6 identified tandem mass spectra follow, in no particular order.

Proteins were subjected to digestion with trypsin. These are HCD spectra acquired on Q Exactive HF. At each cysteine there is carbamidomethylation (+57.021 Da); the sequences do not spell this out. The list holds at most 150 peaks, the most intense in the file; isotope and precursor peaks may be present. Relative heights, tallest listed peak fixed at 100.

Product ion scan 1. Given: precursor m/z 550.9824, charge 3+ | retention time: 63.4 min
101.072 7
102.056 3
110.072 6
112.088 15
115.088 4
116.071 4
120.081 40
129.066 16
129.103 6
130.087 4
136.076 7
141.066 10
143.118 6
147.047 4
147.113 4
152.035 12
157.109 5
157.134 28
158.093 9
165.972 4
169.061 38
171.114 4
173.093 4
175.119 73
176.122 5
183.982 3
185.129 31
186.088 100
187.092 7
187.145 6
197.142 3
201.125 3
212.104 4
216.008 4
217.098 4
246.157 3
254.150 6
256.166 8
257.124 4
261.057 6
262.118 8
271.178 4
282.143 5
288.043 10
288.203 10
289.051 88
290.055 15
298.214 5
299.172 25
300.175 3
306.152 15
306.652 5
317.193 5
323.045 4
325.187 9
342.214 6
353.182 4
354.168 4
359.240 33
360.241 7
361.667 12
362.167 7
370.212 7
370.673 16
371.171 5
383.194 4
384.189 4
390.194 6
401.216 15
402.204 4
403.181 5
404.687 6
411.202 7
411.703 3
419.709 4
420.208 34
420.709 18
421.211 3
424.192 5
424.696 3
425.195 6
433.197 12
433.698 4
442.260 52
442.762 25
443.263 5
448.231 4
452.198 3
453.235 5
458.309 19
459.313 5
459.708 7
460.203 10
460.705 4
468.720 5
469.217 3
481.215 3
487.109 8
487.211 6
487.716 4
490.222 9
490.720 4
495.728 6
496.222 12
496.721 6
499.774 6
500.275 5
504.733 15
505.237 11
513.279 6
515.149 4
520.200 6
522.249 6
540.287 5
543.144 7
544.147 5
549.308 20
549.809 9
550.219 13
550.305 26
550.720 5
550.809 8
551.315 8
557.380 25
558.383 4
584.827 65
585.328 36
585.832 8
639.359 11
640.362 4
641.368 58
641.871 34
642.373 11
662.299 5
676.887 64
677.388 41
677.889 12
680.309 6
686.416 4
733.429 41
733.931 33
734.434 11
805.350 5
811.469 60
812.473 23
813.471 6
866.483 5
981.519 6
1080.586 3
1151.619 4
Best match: GQLAIAVDNIVRPER
ID confidence: 99%
PTMs: none; Chemical formula: C71H123N23O22; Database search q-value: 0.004
Peak identities: 101.072 [imm(Q)], 102.056 [imm(E)], 112.088 [imm(R-NH3)], 143.118 [AV-CO internal], 157.109 [y1-H2O], 157.134 [LA-CO internal], 158.093 [a2], 169.061 [b2-NH3], 171.114 [AV internal], 175.119 [y1], 176.122 [y1 isotope], 185.129 [LA internal], 186.088 [b2], 187.092 [b2 isotope], 256.166 [AIA internal], 271.178 [a3], 282.143 [b3-NH3], 298.214 [LAI internal], 299.172 [b3], 300.175 [b3 isotope], 342.214 [a4], 353.182 [b4-NH3], 370.212 [b4], 384.189 [y3-NH3], 401.216 [y3], 442.260 [y7++], 442.762 [y7++ isotope], 443.263 [y7++ 2nd isotope], 499.774 [y8++], 500.275 [y8++ isotope], 540.287 [y4-NH3], 549.308 [y9++], 549.809 [y9++ isotope], 584.827 [y10++], 585.328 [y10++ isotope], 585.832 [y10++ 2nd isotope], 639.359 [y5-NH3], 640.362 [y5-NH3 isotope], 641.368 [y11++], 641.871 [y11++ isotope], 642.373 [y11++ 2nd isotope], 676.887 [y12++], 677.388 [y12++ isotope], 677.889 [y12++ 2nd isotope], 733.429 [y13++], 733.931 [y13++ isotope], 734.434 [y13++ 2nd isotope], 866.483 [y7-NH3], 981.519 [y8-NH3], 1080.586 [y9-NH3], 1151.619 [y10-NH3]

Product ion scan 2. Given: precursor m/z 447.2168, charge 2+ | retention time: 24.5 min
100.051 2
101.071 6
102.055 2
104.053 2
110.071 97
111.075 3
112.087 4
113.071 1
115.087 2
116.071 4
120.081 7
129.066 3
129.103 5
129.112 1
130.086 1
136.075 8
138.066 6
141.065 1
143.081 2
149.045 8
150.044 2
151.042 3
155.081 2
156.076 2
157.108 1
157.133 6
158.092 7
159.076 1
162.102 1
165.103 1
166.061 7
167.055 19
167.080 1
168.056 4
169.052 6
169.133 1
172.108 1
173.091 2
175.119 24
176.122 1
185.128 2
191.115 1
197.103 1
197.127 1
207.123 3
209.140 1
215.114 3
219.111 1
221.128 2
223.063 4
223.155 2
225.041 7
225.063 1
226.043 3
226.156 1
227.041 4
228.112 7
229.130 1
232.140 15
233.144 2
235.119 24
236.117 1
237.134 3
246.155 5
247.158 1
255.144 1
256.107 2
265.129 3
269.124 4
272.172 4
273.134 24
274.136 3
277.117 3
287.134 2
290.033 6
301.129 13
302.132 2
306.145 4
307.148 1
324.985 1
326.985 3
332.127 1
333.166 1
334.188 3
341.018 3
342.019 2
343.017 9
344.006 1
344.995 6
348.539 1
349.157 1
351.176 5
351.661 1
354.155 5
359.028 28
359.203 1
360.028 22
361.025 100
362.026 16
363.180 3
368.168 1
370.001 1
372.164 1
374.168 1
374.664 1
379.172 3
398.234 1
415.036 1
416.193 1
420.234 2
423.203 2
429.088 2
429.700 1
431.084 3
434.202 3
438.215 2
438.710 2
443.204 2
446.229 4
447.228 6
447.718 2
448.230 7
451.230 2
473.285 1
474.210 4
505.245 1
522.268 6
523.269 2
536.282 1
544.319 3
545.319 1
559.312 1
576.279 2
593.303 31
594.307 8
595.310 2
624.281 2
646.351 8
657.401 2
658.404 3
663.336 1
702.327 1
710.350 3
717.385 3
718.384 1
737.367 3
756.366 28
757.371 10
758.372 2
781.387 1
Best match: HYAAFER
ID confidence: 98%
PTMs: none; Chemical formula: C41H56N12O11; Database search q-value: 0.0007
Peak identities: 102.055 [imm(E)], 110.071 [imm(H)], 111.075 [imm(H) isotope], 112.087 [imm(R-NH3)], 120.081 [imm(F)], 129.112 [imm(R)], 136.075 [imm(Y)], 157.108 [y1-H2O], 158.092 [y1-NH3], 175.119 [y1], 176.122 [y1 isotope], 273.134 [a2], 274.136 [a2 isotope], 287.134 [y2-NH3], 301.129 [b2], 302.132 [b2 isotope], 306.145 [YAA internal], 307.148 [YAA internal isotope], 354.155 [b3-H2O], 372.164 [b3], 434.202 [y3-NH3], 438.215 [p-H2O++], 443.204 [b4], 451.230 [y3], 505.245 [y4-NH3], 522.268 [y4], 523.269 [y4 isotope], 576.279 [y5-NH3], 593.303 [y5], 594.307 [y5 isotope], 595.310 [y5 2nd isotope], 756.366 [y6], 757.371 [y6 isotope], 758.372 [y6 2nd isotope]

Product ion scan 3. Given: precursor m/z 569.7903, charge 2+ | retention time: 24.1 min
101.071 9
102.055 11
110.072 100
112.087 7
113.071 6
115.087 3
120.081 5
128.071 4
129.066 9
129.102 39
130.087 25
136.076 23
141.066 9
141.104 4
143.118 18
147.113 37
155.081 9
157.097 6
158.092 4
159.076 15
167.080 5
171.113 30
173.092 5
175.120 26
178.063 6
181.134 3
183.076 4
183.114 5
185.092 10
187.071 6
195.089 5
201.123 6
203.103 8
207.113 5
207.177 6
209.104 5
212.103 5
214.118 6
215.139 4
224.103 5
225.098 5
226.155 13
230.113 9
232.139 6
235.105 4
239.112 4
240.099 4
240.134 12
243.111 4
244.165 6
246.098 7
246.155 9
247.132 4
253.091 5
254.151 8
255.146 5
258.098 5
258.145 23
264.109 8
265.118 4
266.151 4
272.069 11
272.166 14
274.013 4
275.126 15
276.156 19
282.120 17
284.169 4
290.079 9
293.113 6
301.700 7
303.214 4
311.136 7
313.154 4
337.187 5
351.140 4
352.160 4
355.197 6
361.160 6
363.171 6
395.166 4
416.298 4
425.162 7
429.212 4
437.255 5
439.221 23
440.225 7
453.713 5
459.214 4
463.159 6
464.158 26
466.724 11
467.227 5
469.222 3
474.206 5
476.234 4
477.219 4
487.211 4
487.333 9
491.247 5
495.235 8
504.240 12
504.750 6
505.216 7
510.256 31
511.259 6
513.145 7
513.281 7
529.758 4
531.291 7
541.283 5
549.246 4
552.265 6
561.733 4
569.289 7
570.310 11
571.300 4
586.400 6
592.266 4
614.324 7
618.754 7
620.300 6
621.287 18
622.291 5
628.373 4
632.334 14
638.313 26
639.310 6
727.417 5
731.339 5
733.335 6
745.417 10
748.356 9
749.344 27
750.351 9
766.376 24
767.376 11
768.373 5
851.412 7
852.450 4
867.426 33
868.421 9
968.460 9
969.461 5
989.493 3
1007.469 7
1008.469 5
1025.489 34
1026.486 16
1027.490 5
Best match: LGTTQQAYEK
ID confidence: 99%
PTMs: none; Chemical formula: C49H79N13O18; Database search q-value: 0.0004
Peak identities: 101.071 [imm(Q)], 102.055 [imm(E)], 129.102 [y1-H2O], 130.087 [y1-NH3], 136.076 [imm(Y)], 143.118 [a2], 147.113 [y1], 171.113 [b2], 244.165 [a3], 254.151 [b3-H2O], 258.145 [y2-H2O], 276.156 [y2], 355.197 [b4-H2O], 429.212 [TQQA internal], 439.221 [y3], 440.225 [y3 isotope], 504.240 [y9-H2O++], 510.256 [y4], 511.259 [y4 isotope], 620.300 [y5-H2O], 621.287 [y5-NH3], 622.291 [y5-NH3 isotope], 638.313 [y5], 748.356 [y6-H2O], 749.344 [y6-NH3], 750.351 [y6-NH3 isotope], 766.376 [y6], 767.376 [y6 isotope], 768.373 [y6 2nd isotope], 867.426 [y7], 968.460 [y8], 969.461 [y8 isotope], 1007.469 [y9-H2O], 1008.469 [y9-H2O isotope], 1025.489 [y9], 1026.486 [y9 isotope], 1027.490 [y9 2nd isotope]

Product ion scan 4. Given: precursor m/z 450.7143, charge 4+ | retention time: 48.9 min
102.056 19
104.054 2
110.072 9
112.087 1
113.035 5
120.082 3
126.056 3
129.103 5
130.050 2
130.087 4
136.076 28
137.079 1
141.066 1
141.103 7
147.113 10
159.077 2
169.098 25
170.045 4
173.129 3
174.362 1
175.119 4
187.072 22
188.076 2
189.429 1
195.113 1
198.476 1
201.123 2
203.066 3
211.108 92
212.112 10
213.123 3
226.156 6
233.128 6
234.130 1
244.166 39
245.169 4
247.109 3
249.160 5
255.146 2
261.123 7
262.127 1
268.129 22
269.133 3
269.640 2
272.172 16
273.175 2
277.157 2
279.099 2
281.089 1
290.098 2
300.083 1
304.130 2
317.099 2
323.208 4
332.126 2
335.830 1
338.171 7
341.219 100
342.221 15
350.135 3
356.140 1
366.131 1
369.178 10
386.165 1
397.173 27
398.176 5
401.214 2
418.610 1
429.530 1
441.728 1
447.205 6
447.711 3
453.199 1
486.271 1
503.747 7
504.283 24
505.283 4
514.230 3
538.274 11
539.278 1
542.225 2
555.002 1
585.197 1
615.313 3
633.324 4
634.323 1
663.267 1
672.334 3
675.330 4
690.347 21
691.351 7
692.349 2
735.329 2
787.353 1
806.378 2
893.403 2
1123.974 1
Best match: IYDSDSILSMHHEPR
ID confidence: 99%
PTMs: none; Chemical formula: C77H118N22O26S; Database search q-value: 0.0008
Peak identities: 102.056 [imm(E)], 104.054 [imm(M)], 110.072 [imm(H)], 112.087 [imm(R-NH3)], 136.076 [imm(Y)], 137.079 [imm(Y) isotope], 175.119 [y1], 249.160 [a2], 255.146 [y2-NH3], 261.123 [y4-NH3++], 269.640 [y4++], 272.172 [y2], 273.175 [y2 isotope], 277.157 [b2], 338.171 [y5++], 401.214 [y3], 447.205 [y7++], 447.711 [y7++ isotope], 503.747 [y8++], 538.274 [y4], 539.278 [y4 isotope], 663.267 [b6-H2O], 675.330 [y5], 806.378 [y6], 893.403 [y7]

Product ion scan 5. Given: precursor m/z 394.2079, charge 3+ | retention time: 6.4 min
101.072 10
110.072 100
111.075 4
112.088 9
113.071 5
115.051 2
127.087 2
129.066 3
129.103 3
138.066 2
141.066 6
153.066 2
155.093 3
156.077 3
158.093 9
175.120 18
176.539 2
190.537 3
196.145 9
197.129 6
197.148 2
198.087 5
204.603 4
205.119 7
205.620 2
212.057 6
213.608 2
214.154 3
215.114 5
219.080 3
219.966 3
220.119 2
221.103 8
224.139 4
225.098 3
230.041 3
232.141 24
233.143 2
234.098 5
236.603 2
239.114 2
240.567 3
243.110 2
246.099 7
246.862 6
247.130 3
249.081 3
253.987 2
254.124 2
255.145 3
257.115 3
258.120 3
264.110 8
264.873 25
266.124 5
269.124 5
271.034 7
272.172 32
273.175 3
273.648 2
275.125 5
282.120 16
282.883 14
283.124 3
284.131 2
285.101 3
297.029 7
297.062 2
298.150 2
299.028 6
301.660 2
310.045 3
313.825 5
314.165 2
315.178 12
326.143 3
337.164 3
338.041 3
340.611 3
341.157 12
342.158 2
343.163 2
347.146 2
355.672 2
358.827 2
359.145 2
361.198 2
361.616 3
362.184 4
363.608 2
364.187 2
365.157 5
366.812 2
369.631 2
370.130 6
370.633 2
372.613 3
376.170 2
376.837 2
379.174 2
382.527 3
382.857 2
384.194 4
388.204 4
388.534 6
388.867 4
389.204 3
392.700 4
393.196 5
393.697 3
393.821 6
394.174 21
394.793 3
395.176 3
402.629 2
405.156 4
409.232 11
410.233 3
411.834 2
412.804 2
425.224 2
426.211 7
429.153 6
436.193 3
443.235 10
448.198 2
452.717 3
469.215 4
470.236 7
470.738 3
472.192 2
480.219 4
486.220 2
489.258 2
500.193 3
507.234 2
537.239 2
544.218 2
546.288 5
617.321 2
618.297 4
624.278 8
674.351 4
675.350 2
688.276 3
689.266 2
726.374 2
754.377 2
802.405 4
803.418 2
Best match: QLHQQHHPR
ID confidence: 99%
PTMs: none; Chemical formula: C50H77N21O13; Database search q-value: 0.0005
Peak identities: 101.072 [a1], 110.072 [imm(H)], 111.075 [imm(H) isotope], 112.088 [imm(R-NH3)], 158.093 [y1-NH3], 175.120 [y1], 205.119 [y3++], 205.620 [y3++ isotope], 214.154 [a2], 224.139 [b2-H2O], 255.145 [y2-NH3], 272.172 [y2], 273.175 [y2 isotope], 273.648 [y4++], 313.825 [y7+++], 361.198 [b3-H2O], 362.184 [b3-NH3], 388.204 [p-H2O+++], 388.534 [p-NH3+++], 388.867 [p-NH3+++ isotope], 389.204 [p-NH3+++ 2nd isotope], 409.232 [y3], 410.233 [y3 isotope], 470.236 [y7++], 470.738 [y7++ isotope], 489.258 [b4-H2O], 546.288 [y4], 617.321 [b5-H2O], 618.297 [b5-NH3], 674.351 [y5], 675.350 [y5 isotope], 754.377 [b6-H2O], 802.405 [y6]

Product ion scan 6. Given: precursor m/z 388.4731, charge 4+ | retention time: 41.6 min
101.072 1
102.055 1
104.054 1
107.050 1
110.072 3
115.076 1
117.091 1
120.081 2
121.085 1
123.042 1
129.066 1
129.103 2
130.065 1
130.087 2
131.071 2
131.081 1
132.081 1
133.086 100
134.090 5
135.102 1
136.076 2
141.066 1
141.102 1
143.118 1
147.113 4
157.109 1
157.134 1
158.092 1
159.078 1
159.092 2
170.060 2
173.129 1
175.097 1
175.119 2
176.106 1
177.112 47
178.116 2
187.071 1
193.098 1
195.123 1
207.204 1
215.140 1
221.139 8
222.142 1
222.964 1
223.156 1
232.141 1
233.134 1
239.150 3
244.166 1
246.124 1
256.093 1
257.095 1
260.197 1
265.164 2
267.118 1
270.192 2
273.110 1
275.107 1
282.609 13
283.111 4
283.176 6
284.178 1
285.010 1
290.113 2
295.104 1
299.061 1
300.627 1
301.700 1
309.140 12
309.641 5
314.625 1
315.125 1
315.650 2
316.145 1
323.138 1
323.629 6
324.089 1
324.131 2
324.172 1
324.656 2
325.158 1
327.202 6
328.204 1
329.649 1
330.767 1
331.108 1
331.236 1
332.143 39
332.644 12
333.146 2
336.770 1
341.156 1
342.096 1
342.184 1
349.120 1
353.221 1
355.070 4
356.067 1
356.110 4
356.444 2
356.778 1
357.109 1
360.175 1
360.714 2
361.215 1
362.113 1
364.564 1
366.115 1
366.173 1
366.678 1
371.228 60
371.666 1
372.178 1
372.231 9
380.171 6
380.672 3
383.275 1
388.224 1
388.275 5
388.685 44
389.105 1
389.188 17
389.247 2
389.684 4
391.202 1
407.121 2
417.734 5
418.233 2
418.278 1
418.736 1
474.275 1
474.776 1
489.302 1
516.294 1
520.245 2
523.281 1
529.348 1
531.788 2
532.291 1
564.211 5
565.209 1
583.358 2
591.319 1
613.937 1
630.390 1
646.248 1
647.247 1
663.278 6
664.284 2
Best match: RLLAEHNLDASAIK
ID confidence: 90%
PTMs: none; Chemical formula: C67H115N21O21; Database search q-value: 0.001
Peak identities: 102.055 [imm(E)], 110.072 [imm(H)], 129.103 [y1-H2O], 130.087 [y1-NH3], 147.113 [y1], 260.197 [y2], 270.192 [b2], 283.176 [b5-H2O++], 331.236 [y3], 360.714 [b6++], 361.215 [b6++ isotope], 383.275 [b3], 417.734 [b7++], 418.233 [b7++ isotope], 418.736 [b7++ 2nd isotope], 474.275 [b8++], 474.776 [b8++ isotope], 489.302 [y5], 523.281 [b9-NH3++], 531.788 [b9++], 532.291 [b9++ isotope], 583.358 [b5]